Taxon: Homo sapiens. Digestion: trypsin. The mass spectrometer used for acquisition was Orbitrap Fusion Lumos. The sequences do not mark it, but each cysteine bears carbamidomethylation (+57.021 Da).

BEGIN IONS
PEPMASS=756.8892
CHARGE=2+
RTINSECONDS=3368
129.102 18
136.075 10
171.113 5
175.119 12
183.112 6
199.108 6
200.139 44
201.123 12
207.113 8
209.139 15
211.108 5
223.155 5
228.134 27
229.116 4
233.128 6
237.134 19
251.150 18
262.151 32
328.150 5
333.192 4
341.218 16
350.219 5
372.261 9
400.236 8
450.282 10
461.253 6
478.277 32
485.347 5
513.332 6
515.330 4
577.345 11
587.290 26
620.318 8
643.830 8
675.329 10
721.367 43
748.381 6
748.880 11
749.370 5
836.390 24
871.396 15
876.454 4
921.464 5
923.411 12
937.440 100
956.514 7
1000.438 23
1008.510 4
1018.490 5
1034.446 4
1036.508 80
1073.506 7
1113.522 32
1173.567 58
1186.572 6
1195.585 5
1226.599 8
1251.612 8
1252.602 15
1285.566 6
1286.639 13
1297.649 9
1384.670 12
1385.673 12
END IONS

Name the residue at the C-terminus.
R = arginine.

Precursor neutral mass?
Neutral mass = 2 × (m/z − 1.00728) = 1511.764 Da.

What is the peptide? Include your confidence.
* KSAIIETYVMDSR	very strong

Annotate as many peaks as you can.
262.15 y2; 1113.52 y9; 1000.44 y8; 871.40 y7; 1385.67 y12 M+1; 1384.67 y12; 175.12 y1; 136.08 imm(Y); 1297.65 y11; 1226.60 y10; 1251.61 b11; 513.33 b5; 199.11 b2-NH3; 748.38 precursor-NH3++; 485.35 a5